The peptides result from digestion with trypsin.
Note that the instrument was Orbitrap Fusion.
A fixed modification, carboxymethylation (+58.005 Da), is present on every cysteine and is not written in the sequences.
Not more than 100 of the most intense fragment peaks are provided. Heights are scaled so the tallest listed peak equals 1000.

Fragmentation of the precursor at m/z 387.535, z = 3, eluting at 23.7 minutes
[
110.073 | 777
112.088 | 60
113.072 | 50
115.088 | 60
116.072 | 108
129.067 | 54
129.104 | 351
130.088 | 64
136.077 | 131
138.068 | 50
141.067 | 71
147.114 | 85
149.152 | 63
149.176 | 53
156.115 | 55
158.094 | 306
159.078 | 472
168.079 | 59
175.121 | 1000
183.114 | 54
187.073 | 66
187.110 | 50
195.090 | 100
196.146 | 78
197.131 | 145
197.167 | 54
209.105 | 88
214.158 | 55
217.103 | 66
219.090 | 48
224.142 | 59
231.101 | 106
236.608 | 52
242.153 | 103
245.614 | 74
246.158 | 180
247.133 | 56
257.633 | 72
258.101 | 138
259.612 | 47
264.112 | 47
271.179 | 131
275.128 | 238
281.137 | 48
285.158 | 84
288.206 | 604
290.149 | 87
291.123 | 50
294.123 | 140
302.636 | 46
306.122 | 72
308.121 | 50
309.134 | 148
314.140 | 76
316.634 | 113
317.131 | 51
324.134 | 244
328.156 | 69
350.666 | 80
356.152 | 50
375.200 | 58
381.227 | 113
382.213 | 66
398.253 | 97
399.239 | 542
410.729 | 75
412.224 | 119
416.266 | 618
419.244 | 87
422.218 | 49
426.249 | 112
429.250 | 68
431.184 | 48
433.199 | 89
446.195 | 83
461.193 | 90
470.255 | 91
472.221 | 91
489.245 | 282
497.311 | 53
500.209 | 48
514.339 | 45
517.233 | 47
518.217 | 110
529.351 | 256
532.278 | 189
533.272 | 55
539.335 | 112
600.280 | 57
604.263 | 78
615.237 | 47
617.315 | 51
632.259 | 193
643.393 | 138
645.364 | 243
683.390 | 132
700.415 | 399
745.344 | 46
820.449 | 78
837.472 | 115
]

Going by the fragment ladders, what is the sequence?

The neutral mass is 1159.583 Da for the 3+ precursor at m/z 387.535.

Series: y; read from: C-terminus; start: water plus a proton (19.018):
y1 175.121: +156.103 = R
y2 288.206: +113.085 = L/I
y3 416.266: +128.060 = Q
y4 529.351: +113.085 = L/I
y5 643.393: +114.042 = N
y6 700.415: +57.022 = G
y7 837.472: +137.057 = H
Taking the last y ion from MH+ leaves 323.12 = a gap, perhaps H + W

b series read N-terminus first; origin at a proton (1.007):
b ion 187.073: +186.066 = a gap, perhaps W, or A + D, or E + G
b ion 324.134: +137.061 = H
b ion 461.193: +137.059 = H
b ion 518.217: +57.024 = G
b ion 632.259: +114.042 = N
b ion 745.344: +113.085 = L/I
The gap from the last b ion to the whole peptide (MH+, less water) is 397.24, which corresponds to a stretch that the mass alone does not identify

Sequence with mass gaps: [186.066 Da]HHGNLQLR. Each L may be isoleucine.

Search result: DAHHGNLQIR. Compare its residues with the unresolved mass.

186.066 Da is DA, whose residues add up to 186.064.
Its calculated mass is 1159.585 Da, and the precursor gives 1159.583.

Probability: 99%
Assignments: 110.073 [Imm-H]; 112.088 [Imm-R-NH3]; 158.094 [y(1)-NH3]; 159.078 [a(2)]; 175.121 [y(1)]; 187.073 [b(2)]; 195.090 [internal-HG]; 209.105 [internal-AH]; 214.158 [internal-LQ-CO]; 231.101 [b(4)²⁺]; 242.153 [internal-LQ]; 247.133 [internal-HH-CO]; 259.612 [b(5)²⁺]; 271.179 [y(2)-NH3]; 275.128 [internal-HH]; 285.158 [internal-GNL]; 288.206 [y(2)]; 306.122 [b(3)-H2O]; 308.121 [b(6)-NH3²⁺]; 309.134 [internal-HGN]; 316.634 [b(6)²⁺]; 324.134 [b(3)]; 398.253 [y(3)-H2O]; 399.239 [y(3)-NH3]; 410.729 [y(7)-NH3²⁺]; 416.266 [y(3)]; 419.244 [y(7)²⁺]; 422.218 [internal-HGNL]; 433.199 [a(4)]; 446.195 [internal-HHGN]; 461.193 [b(4)]; 500.209 [b(5)-H2O]; 518.217 [b(5)]; 529.351 [y(4)]; 604.263 [a(6)]; 615.237 [b(6)-NH3]; 632.259 [b(6)]; 643.393 [y(5)]; 683.390 [y(6)-NH3]; 700.415 [y(6)]; 745.344 [b(7)]; 820.449 [y(7)-NH3]; 837.472 [y(7)]